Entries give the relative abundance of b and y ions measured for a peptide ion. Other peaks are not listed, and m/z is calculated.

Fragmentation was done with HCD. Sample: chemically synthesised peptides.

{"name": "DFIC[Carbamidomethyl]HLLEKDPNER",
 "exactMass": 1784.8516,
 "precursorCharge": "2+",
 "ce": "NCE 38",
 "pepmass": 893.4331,
 "mz_values": [175.119,263.103,304.162,376.187,418.204,515.257,536.217,625.828,630.284,673.276,705.843,758.379,786.360,835.920,887.422,899.444,1000.506,1028.487,1113.590,1156.582,1250.649,1271.609,1410.679],
 "intensity_values": [0.11,0.15,0.02,0.06,0.01,1.00,0.03,0.03,0.02,0.09,0.02,0.08,0.07,0.01,0.07,0.02,0.16,0.02,0.11,0.01,0.05,0.01,0.04],
 "label": ["y1","b2","y2","b3","y3","y4","b4","y10^2+","y5","b5","y11^2+","y6","b6","y13^2+","y7","b7","y8","b8","y9","b9","y10","b10","y11"]}

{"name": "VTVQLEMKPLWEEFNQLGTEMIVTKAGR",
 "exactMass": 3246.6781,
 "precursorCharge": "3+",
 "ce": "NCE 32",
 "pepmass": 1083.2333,
 "mz_values": [175.119,201.123,232.140,300.192,303.178,431.272,438.260,502.781,532.320,541.334,553.305,581.816,631.389,638.358,670.377,727.889,744.473,759.409,792.411,801.417,832.943,875.513,897.464,922.966,929.512,986.995,1004.556,1026.565,1105.603,1160.094,1162.625,1224.141,1275.709,1289.661,1325.729,1354.183,1403.767,1410.725,1454.771,1517.810,1583.814,1664.879],
 "intensity_values": [0.12,0.28,0.10,0.02,0.21,0.13,0.02,0.02,0.31,0.11,0.09,0.10,0.32,0.08,0.16,0.04,0.16,0.04,0.06,0.08,0.04,0.25,0.03,0.03,0.08,0.07,0.20,0.03,0.20,0.22,1.00,0.07,0.37,0.04,0.06,0.06,0.11,0.05,0.05,0.09,0.04,0.03],
 "label": ["y1","b2","y2","b3","y3","y4","y8^2+","y9^2+","y5","b5","y10^2+","y11^2+","y6","y12^2+","b6","b12^2+","y7","y14^2+","b13^2+","b7","y15^2+","y8","y16^2+","b15^2+","b8","b16^2+","y9","b9","y10","y20^2+","y11","y21^2+","y12","y22^2+","b11","y23^2+","y13","y24^2+","b12","y14","b13","y15"]}

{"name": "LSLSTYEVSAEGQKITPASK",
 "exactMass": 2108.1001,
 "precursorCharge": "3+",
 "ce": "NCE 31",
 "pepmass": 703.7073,
 "mz_values": [147.113,201.123,234.145,305.182,314.207,401.239,402.235,465.274,503.282,565.314,608.830,616.366,658.364,722.886,744.461,804.417,854.941,898.457,929.541,954.999,998.515,1058.584,1129.621,1216.653,1315.722,1444.764],
 "intensity_values": [0.24,1.00,0.24,0.05,0.05,0.04,0.92,0.05,0.45,0.16,0.46,0.12,0.51,0.67,0.14,0.76,0.62,0.89,0.34,0.34,0.33,0.22,0.20,0.47,0.16,0.08],
 "label": ["y1","b2","y2","y3","b3","b4","y4","y9^2+","y5","y11^2+","y12^2+","y6","y13^2+","y14^2+","y7","y15^2+","y16^2+","y17^2+","y9","y18^2+","y19^2+","y10","y11","y12","y13","y14"]}

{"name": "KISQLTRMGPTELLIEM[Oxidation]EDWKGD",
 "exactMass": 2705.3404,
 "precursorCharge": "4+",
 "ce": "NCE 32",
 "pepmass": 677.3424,
 "mz_values": [134.045,191.066,242.186,319.161,329.218,448.243,448.676,457.277,505.241,508.289,513.198,556.816,569.740,570.361,607.340,620.267,671.861,728.403,749.310,784.945,827.510,841.487,896.345,906.008,958.550,1015.572,1025.388,1101.561,1138.472],
 "intensity_values": [0.13,0.11,0.05,0.30,0.01,0.01,0.06,0.01,0.19,0.02,0.02,0.01,0.03,0.02,0.10,0.15,0.86,1.00,0.14,0.69,0.03,0.12,0.13,0.05,0.02,0.03,0.11,0.05,0.04],
 "label": ["y1","y2","b2","y3","b3","b12^3+","y7^2+","b4","y4","b9^2+","y8^2+","b10^2+","y9^2+","b5","b11^2+","y5","b12^2+","b13^2+","y6","b14^2+","b7","b15^2+","y7","b16^2+","b8","b9","y8","b19^2+","y9"]}